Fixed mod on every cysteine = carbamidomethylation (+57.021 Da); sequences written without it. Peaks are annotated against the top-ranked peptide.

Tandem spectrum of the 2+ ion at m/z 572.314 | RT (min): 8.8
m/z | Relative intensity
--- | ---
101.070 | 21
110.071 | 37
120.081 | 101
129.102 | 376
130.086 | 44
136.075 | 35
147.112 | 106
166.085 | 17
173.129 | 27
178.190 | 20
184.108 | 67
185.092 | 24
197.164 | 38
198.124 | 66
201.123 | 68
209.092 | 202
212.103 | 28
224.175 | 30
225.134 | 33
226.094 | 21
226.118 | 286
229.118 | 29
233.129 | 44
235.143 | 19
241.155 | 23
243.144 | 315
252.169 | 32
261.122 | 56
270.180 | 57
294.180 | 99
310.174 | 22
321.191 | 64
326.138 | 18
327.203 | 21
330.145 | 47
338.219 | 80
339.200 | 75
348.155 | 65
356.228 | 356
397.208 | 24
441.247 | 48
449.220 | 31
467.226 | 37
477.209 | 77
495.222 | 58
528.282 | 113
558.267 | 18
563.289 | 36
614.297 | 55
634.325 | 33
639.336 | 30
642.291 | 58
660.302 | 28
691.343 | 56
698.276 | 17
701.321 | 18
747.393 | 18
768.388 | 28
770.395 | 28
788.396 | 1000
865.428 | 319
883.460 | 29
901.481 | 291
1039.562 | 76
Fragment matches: y1 +K at 147.112, y2 +F at 294.180, y3 +F at 441.247, y4 +S at 528.282, y5 +Y at 691.343, y6 +P at 788.396, y7 +I at 901.481, b2 +NK at 243.144, b3 +I at 356.228, y1-H2O at 129.102, y1-NH3 at 130.086, b2-H2O at 225.134, b2-NH3 at 226.118, b3-H2O at 338.219, b3-NH3 at 339.200, internal PY-CO at 233.129, internal PY at 261.122, internal PYS-H2O at 330.145, internal PYS at 348.155, internal PYSF at 495.222, internal PYSFF at 642.291, immonium F at 120.081, immonium Y at 136.075
Suggested sequence: NKIPYSFFK
Estimated probability: 99%
Other possibilities: none
Theoretical neutral mass: 1142.6124 Da
Share of listed intensity explained: 67%
Backbone bonds with an ion: 7 of 8
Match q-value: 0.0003
Measured neutral mass: 1142.613 Da
Residues the ladder does not order: N1-K2

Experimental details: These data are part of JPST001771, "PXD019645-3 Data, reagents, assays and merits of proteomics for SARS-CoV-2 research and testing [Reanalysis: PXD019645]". Conditions of this sample: material: cells. The proteins underwent trypsin digestion. Analysis was carried out on Orbitrap Fusion Lumos.